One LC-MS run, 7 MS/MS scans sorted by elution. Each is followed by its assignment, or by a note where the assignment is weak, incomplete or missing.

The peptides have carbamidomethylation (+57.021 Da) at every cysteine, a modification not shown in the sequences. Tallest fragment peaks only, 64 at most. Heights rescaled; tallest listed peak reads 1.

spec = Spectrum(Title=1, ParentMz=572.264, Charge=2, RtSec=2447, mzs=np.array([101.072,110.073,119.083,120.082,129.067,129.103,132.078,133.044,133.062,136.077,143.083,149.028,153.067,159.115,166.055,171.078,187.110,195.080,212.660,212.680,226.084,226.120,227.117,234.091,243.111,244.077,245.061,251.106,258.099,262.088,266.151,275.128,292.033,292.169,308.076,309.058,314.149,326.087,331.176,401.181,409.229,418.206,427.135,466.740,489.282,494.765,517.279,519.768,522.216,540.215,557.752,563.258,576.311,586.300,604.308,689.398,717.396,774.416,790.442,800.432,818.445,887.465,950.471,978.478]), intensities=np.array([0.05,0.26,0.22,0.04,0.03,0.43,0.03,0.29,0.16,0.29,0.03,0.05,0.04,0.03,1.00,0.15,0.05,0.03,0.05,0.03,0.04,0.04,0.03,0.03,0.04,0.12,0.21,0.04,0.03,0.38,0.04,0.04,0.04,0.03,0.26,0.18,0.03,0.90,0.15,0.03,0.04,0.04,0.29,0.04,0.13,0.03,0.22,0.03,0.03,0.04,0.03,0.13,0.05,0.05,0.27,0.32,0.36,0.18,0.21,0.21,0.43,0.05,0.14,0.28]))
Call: SSRSVSLTCM[Oxidation] (almost certain)
Mods: oxidation on M10
Calculated monoisotopic mass: 1142.5060 Da
Matched intensity: 63%
Fragment annotation:
- y1, 166.055
- y2, 326.087
- b8, 818.445
- y2-CH4SO, 262.088
- b7, 717.396
- a7, 689.398
- Imm-C(cam), 133.044
- y3, 427.135
- b9, 978.478
- b6, 604.308
- y2-H2O, 308.076
- b5, 517.279
- b8-H2O, 800.432
- b3, 331.176
- precursor-H2O^2, 563.258
- a5, 489.282
- a6, 576.311
- SV internal, 187.110
- b6-H2O, 586.300
- b4, 418.206
- y4, 540.215
- SV-CO internal, 159.115
- b4-NH3, 401.181
- b3-NH3, 314.149
- y4-H2O, 522.216

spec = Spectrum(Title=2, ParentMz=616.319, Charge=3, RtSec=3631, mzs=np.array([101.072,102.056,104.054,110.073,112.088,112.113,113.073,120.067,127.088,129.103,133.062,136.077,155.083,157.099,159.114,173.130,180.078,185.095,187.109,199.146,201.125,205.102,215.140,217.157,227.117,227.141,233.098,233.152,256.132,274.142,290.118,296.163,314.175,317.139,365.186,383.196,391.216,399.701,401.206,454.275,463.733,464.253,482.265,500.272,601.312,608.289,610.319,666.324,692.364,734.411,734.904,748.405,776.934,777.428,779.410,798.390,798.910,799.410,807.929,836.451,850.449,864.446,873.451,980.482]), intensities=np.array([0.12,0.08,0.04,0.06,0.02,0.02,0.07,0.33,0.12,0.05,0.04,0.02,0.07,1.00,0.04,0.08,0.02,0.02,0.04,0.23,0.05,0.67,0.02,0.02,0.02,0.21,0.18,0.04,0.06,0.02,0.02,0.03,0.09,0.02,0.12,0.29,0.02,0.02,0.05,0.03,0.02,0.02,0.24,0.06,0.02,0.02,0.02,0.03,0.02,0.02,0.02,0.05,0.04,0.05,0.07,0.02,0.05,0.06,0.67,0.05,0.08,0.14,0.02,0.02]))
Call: TMGPPREELSSRSVSLT (highly likely)
Mods: none
Calculated monoisotopic mass: 1845.9255 Da
Matched intensity: 39%
Fragment annotation:
- y15^2, 807.929
- a2, 205.102
- y1, 120.067
- b2, 233.098
- b16^2, 864.446
- y1-H2O, 102.056
- y15-NH3^2, 799.410
- SVS-H2O internal, 256.132
- y8, 836.451
- y2, 233.152
- Imm-M, 104.054
- b3, 290.118
- precursor-H2O^3, 610.319
- y2-H2O, 215.140
- SVS internal, 274.142
- y16^2, 873.451
- Imm-R-NH3, 112.088

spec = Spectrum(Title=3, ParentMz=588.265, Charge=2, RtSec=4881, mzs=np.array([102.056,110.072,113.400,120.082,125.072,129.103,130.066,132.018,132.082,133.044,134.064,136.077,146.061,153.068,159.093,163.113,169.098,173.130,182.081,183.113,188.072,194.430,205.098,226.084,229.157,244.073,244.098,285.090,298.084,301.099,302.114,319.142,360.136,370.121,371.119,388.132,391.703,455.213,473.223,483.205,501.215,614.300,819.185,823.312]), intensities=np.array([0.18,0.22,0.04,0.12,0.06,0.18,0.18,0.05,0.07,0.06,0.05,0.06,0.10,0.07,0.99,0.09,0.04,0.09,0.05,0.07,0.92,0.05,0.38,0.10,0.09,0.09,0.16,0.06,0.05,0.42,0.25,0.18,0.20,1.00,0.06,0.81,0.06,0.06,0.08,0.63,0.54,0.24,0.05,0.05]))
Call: [Delta:H(2)C(2)]-CGGSLINENW (highly likely)
Mods: an acetaldehyde adduct on the N-terminus
Calculated monoisotopic mass: 1174.5077 Da
Matched intensity: 64%
Protein match: Chymotrypsinogen A (P00766)
Fragment annotation:
- b4-H2O, 370.121
- Imm-W, 159.093
- b4, 388.132
- b5-H2O, 483.205
- b5, 501.215
- b3, 301.099
- y1, 205.098
- y2-NH3, 302.114
- b6, 614.300
- a4, 360.136
- Imm-E, 102.056
- y2, 319.142
- a5, 473.223
- Imm-C(cam), 133.044

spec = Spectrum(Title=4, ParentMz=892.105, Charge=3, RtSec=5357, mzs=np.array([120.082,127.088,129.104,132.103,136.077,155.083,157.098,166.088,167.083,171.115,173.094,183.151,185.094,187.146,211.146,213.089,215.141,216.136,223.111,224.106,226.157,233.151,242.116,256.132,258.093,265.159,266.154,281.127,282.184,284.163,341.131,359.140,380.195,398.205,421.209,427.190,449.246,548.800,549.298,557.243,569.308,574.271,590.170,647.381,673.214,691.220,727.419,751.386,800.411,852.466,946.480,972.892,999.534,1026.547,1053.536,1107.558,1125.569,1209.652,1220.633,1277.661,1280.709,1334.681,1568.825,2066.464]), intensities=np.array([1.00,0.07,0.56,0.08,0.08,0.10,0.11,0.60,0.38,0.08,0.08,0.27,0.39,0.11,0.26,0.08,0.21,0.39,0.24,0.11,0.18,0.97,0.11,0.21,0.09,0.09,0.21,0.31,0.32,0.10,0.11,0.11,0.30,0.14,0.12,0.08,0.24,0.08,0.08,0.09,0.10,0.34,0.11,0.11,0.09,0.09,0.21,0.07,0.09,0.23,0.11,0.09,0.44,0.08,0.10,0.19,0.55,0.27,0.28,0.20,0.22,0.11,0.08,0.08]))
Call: SGQPKAPSVFPLAPCCGDTPSSTVTL (highly likely)
Mods: only the fixed ones
Calculated monoisotopic mass: 2673.2778 Da
Matched intensity: 33%
Fragment annotation:
- Imm-F, 120.082
- y2, 233.151
- b10, 999.534
- PLA internal, 282.184
- b9, 852.466
- b13, 1280.709
- PSV-H2O internal, 266.154
- y2-H2O, 215.141
- APS internal, 256.132
- PCCGD internal, 590.170
- b6, 569.308
- PSV internal, 284.163
- PCCGDT internal, 691.220
- b11^2 isotope, 549.298
- y1, 132.103
- b11^2, 548.800

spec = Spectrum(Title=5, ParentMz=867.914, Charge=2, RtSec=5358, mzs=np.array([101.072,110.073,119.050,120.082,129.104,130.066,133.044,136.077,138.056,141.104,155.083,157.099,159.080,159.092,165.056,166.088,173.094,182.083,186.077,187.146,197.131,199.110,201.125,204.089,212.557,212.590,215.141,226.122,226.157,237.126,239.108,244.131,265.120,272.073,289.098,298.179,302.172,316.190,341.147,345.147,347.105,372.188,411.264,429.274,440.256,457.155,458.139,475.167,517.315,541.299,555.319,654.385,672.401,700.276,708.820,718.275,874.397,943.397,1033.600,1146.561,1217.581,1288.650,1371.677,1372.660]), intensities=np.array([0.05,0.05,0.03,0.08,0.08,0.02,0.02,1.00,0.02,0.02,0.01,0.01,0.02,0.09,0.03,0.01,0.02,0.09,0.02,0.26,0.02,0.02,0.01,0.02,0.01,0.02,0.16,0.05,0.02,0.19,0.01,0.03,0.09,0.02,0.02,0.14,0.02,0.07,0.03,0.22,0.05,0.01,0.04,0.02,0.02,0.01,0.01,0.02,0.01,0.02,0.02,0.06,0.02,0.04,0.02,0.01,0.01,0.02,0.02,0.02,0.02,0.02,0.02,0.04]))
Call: TLTISGVQCADAATYY picked at isotope +1 (almost certain)
Mods: only the fixed ones
Calculated monoisotopic mass: 1732.7978 Da
Matched intensity: 80%
Fragment annotation:
- Imm-Y, 136.077
- a2, 187.146
- y2, 345.147
- TY-CO internal, 237.126
- b2, 215.141
- b3-H2O, 298.179
- TY internal, 265.120
- y1, 182.083
- GV-CO internal, 129.104
- b3, 316.190
- b7-H2O, 654.385
- SGV-H2O internal, 226.122
- CAD internal, 347.105
- Imm-Q, 101.072
- b4-H2O, 411.264
- b14-NH3, 1372.660
- SGV internal, 244.131
- b2-H2O, 197.131
- Imm-C(cam), 133.044
- QCAD internal, 475.167
- TIS internal, 302.172
- QC internal, 289.098
- b14-H2O, 1371.677
- AT internal, 173.094
- b6-H2O, 555.319
- b4, 429.274
- b12, 1217.581
- b7, 672.401
- b11, 1146.561
- IS internal, 201.125
- AT-H2O internal, 155.083
- GV internal, 157.099
- SGVQ internal, 372.188

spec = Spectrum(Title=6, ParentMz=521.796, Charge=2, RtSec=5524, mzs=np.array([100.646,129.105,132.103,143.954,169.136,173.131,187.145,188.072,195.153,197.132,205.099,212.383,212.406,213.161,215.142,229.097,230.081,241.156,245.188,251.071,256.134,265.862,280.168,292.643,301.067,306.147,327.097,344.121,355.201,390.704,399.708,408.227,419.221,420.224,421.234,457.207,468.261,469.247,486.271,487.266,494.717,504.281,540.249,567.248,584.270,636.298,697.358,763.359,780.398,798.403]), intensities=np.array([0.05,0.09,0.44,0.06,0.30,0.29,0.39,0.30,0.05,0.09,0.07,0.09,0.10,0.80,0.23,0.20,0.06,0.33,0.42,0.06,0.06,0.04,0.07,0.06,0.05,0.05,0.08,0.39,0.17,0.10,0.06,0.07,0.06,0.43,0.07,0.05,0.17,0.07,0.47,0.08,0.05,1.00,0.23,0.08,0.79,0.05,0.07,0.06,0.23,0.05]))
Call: [Delta:H(2)C(2)]-TINNDITLL (more likely than not)
Fragment annotation:
- a2, 213.161
- b5, 584.270
- y1, 132.103
- y2, 245.188
- NND internal, 344.121
- b2, 241.156
- b7-H2O, 780.398
- b3, 355.201
- b5-NH3, 567.248
- b6, 697.358
- b4, 469.247
- INND internal, 457.207
- b7, 798.403

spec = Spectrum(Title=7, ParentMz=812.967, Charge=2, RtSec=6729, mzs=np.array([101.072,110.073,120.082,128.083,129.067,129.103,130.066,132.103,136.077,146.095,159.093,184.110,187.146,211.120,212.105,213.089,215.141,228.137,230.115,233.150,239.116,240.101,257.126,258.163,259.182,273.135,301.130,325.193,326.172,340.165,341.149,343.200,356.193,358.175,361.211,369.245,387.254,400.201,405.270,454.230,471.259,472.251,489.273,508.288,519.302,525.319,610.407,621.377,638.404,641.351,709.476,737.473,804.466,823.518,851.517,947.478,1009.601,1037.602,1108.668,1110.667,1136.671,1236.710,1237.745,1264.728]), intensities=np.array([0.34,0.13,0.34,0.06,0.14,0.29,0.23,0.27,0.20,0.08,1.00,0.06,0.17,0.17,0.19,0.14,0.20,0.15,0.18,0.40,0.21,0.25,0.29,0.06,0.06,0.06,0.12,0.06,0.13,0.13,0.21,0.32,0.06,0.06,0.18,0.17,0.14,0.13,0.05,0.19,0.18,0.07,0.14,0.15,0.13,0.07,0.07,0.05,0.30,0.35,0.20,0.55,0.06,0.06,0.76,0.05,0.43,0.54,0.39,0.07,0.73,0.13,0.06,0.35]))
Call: [Delta:H(2)C(2)]-ARVTALVNWVQQTL (less likely)
Fragment annotation:
- Imm-W, 159.093
- b8, 851.517
- b10, 1136.671
- b7, 737.473
- b9, 1037.602
- a9, 1009.601
- y2, 233.150
- a10, 1108.668
- b11, 1264.728
- Imm-Q, 101.072
- y3-H2O, 343.200
- b6, 638.404
- QQ internal, 257.126
- y1, 132.103
- y2-H2O, 215.141
- a7, 709.476
- QT-H2O internal, 212.105
- y4-H2O, 471.259
- QT internal, 230.115
- y3, 361.211
- b7^2, 369.245
- b5-NH3, 508.288
- VQ internal, 228.137
- y4, 489.273
- QQT-H2O internal, 340.165
- b9^2, 519.302
- VNW internal, 400.201
- NW internal, 301.130
- b5, 525.319
- a6, 610.407
- QQT internal, 358.175
- NW-CO internal, 273.135
- a8, 823.518
- b6-NH3, 621.377

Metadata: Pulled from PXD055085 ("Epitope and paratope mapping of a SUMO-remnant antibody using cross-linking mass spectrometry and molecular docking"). The sample analysed here came from Oryctolagus sp. 'Rabbit_OD'. Sample conditions: material: purified SUMO-remnant antibody; treatment: cross-linked with NQTGG peptide (DSS). Proteins were proteolysed with chymotrypsin.